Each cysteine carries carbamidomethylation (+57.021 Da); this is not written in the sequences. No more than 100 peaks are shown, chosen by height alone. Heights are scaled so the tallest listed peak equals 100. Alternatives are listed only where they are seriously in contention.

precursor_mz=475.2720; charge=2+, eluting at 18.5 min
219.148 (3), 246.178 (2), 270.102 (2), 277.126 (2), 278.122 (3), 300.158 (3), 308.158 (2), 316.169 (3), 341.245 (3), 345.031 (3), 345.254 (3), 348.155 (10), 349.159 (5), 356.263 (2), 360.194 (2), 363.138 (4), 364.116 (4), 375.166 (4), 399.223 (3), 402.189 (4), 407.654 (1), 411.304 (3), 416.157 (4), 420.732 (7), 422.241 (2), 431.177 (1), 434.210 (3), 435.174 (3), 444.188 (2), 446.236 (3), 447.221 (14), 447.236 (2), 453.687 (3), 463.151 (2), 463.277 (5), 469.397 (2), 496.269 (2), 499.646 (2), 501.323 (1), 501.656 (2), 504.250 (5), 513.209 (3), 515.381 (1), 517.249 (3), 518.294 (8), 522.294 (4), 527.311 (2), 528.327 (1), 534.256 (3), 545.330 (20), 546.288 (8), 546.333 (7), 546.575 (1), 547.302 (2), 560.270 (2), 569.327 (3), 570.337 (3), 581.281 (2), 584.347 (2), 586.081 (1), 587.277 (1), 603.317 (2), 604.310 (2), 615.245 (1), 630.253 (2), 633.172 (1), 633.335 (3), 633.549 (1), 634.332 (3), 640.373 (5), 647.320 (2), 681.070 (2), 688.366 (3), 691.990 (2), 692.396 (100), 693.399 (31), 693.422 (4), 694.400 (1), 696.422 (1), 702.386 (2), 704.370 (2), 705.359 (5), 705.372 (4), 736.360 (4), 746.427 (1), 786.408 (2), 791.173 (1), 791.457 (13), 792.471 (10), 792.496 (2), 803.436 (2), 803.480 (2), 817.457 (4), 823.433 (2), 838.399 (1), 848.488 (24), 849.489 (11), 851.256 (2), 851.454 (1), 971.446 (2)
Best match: TGVFEAVVK - 0.99
Modified residues: none
Molecular formula: C44H72N10O13
Theoretical neutral mass: 948.5280 Da
Cleavages seen: 8 of 8
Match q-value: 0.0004
Neutral mass: 948.529 Da
Fragment annotation:
m/z 246.178: y2
m/z 300.158: int(EAV)
m/z 345.254: y3
m/z 348.155: int(FEA)
m/z 349.159: int(FEA) isotope
m/z 399.223: int(EAVV)
m/z 447.221: int(VFEA)
m/z 527.311: y5-H2O
m/z 534.256: b5
m/z 545.330: y5
m/z 546.333: y5 isotope
m/z 587.277: b6-H2O
m/z 692.396: y6
m/z 693.399: y6 isotope
m/z 694.400: y6 2nd isotope
m/z 704.370: b7
m/z 791.457: y7
m/z 803.436: b8
m/z 848.488: y8
m/z 849.489: y8 isotope

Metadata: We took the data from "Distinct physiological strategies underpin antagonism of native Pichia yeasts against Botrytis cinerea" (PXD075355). The study covers Pichia kudriavzevii and Pichia kluyveri. The sample was digested using trypsin. Recorded on timsTOF Pro.